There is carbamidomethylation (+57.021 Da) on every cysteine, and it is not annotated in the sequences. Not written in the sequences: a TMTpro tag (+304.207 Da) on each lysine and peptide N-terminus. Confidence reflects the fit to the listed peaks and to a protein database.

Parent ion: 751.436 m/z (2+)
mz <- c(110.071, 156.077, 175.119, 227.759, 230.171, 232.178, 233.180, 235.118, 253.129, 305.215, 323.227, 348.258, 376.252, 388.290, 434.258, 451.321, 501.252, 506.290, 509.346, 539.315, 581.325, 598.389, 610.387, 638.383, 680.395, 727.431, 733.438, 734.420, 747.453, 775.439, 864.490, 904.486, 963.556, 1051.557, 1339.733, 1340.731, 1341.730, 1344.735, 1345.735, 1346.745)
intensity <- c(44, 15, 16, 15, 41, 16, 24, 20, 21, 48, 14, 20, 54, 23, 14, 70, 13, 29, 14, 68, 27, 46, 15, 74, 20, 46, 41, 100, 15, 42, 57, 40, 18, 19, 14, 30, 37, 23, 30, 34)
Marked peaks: y1 = 451.32 | y2 = 598.39 | y3 = 727.43 | y4 = 864.49 | y5 = 963.56 | b1 = 376.25 | b2 = 539.32 | b3 = 638.38 | b4 = 775.44 | b5 = 904.49 | b6 = 1051.56 | a1 = 348.26 | a3 = 610.39 | imm. H = 110.07 | cleaved tag = 305.22
Leading candidate: AYVHEFK
Probability: 99%
Molecular formula: C59[13C]14H110N12[15N]4O17
Calculated monoisotopic mass: 1500.8586 Da
Cleavages seen: 6 of 6
Protein: Aminopeptidase B (RNPEP, Q9H4A4)
Residues: 440-446
Organism: Homo sapiens
Measured neutral mass: 1500.857 Da
Order not shown by the fragments: none

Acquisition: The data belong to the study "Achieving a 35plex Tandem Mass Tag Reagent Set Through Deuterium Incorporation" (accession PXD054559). The sample material stems from Homo sapiens. Recorded for this sample: material: cells. The protein sample was treated with trypsin for digestion. Fragmentation was carried out by HCD.